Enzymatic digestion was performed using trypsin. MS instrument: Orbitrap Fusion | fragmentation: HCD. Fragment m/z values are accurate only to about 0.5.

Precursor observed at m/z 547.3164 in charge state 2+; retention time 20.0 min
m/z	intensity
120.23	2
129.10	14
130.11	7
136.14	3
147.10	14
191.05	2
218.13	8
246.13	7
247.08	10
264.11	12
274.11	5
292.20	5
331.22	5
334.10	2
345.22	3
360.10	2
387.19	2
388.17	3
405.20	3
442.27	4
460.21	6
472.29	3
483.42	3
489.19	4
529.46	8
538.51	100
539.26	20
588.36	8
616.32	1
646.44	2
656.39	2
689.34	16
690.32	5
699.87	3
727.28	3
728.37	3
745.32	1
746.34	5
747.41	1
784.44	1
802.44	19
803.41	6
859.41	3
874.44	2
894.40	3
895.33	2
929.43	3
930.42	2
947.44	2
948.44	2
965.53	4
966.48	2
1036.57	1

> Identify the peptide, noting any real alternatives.
1. QYLTKELAK	near certain

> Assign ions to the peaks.
147.10	y1
218.13	y2
331.22	y3
460.21	y4
588.36	y5
689.34	y6
345.22	y6(2+)
802.44	y7
965.53	y8
483.42	y8(2+)
292.20	b2
405.20	b3
129.10	y1-H2O
442.27	y4-H2O
784.44	y7-H2O
274.11	b2-H2O
387.19	b3-H2O
388.17	b3-NH3
489.19	b4-NH3
616.32	b5-H2O
746.34	b6-NH3
859.41	b7-NH3
929.43	b8-H2O
264.11	a2
538.51	precursor-H2O(2+)
539.26	precursor-NH3(2+)
136.14	immonium Y
690.32	y6 M+1
747.41	b6-NH3 M+1
803.41	y7 M+1
966.48	y8 M+1